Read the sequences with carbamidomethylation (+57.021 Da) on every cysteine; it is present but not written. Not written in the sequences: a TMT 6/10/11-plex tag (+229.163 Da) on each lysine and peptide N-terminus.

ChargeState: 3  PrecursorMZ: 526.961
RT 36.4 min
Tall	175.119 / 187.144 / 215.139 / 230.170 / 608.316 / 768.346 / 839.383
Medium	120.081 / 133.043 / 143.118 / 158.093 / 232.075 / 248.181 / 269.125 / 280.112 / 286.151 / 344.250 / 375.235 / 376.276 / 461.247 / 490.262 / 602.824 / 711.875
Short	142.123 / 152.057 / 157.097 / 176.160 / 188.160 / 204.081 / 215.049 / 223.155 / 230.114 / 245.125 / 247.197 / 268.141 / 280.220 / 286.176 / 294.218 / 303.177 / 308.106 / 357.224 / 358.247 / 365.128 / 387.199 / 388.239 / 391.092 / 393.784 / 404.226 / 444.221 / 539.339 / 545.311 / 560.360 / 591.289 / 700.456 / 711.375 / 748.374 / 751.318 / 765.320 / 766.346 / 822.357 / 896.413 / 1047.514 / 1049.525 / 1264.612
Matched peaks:
175.12 → y1
375.24 → y3
490.26 → y4
765.32 → y6
294.22 → b1(2+)
358.25 → b2(2+)
545.31 → b5(2+)
602.82 → b6(2+)
158.09 → y1-17
245.13 → y2-17
357.22 → y3-18
133.04 → imm C(cam)
230.17 → tag ion
Suggested sequence: KQVCDDISR
Conf.: 0.99
Lower-ranked matches: none
Formula: C60[13C]8H117N17[15N]2O21S; Theoretical neutral mass: 1577.8601 Da; Bonds covered: 6 of 8; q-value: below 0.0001; Protein match: Steroid receptor RNA activator 1 (Sra1, Q80VJ2); Protein positions: 117-125; Protein's organism: Mus musculus; Neutral mass: 1577.861 Da; Order taken from the database: C4-D5, I7-S8

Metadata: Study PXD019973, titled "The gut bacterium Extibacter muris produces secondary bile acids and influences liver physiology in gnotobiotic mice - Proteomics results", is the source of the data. The sample under study is from Mus musculus. The sample: material: liver. The protease used was trypsin. Tandem mass spectra were obtained on Q Exactive HF.